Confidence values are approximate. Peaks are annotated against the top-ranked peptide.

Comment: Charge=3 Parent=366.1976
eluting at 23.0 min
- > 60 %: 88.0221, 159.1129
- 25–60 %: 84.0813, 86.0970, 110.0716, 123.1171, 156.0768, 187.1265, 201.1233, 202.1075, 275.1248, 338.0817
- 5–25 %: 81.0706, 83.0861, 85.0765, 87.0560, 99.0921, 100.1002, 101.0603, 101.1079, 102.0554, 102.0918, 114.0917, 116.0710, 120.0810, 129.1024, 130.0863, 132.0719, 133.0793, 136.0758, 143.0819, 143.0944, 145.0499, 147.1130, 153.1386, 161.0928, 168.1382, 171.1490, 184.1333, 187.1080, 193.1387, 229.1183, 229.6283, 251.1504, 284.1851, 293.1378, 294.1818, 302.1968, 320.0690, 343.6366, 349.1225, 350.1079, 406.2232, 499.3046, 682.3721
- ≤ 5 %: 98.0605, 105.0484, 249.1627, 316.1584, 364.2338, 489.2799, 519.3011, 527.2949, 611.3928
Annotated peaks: y1 (156.08), y2 (293.14), y3 (406.22), y4 (519.30), y5 (682.37), b2 (187.11), y2-H2O (275.12), a2 (159.11), internal-LLH (364.23), L/I immonium (86.10), E immonium (102.06), H immonium (110.07), Y immonium (136.08)
Likeliest peptide: SVVEYLLHH (confidence 99%)
Chemical formula: C51H77N13O14
Monoisotopic mass: 1095.5713 Da
Precursor error: -0.3 ppm
Bond coverage: 6 of 8
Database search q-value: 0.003
Order not shown by the fragments: S1-V2, V3-E4

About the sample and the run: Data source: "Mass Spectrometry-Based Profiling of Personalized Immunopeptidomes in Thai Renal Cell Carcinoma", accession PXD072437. Sample from Homo sapiens. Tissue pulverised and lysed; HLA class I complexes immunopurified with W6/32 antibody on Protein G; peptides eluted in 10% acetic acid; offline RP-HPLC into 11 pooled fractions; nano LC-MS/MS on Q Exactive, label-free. Conditions of this sample: material: kidney tumour tissue; clinical group: renal cell carcinoma; extract: HLA class I immunopeptides (W6/32 immunoprecipitation); fraction: 6. No protease digestion was performed before the peptides were measured. What were the spectra measured on? Q Exactive HF.